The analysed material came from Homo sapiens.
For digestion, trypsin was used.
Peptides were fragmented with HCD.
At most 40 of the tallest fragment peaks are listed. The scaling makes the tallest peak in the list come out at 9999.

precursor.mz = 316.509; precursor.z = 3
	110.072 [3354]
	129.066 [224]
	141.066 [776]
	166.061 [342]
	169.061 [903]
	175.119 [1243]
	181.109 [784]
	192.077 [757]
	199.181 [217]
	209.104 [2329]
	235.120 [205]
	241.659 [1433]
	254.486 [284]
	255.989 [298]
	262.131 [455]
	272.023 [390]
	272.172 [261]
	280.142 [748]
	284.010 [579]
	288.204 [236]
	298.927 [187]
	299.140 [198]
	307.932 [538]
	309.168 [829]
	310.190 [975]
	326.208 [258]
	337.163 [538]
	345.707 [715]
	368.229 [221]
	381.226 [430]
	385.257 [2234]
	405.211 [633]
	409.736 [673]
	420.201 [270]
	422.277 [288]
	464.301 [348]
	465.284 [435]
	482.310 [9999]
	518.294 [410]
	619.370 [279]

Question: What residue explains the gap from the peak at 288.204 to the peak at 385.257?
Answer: Difference 97.053, in line with proline (P) (residue mass 97.053).

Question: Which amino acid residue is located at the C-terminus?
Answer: Arginine, R.

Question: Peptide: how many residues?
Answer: A total of 9 residues.

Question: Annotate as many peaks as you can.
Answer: 175.119 -> y1 +R, 288.204 -> y2 +L, 385.257 -> y3 +P, 482.310 -> y4 +P, 241.659 -> y4^2, 619.370 -> y5 +H, 310.190 -> y5^2, 345.707 -> y6^2 +A, 381.226 -> y7^2 +A, 254.486 -> y7^3, 409.736 -> y8^2 +G, 368.229 -> y3-NH3, 464.301 -> y4-H2O, 465.284 -> y4-NH3, 169.061 -> b2-H2O, 129.066 -> GA internal, 181.109 -> AH-CO internal, 209.104 -> AH internal, 235.120 -> HP internal, 280.142 -> AAH internal, 337.163 -> GAAH internal, 110.072 -> immonium H

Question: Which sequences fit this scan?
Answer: EGAAHPPLR (confident)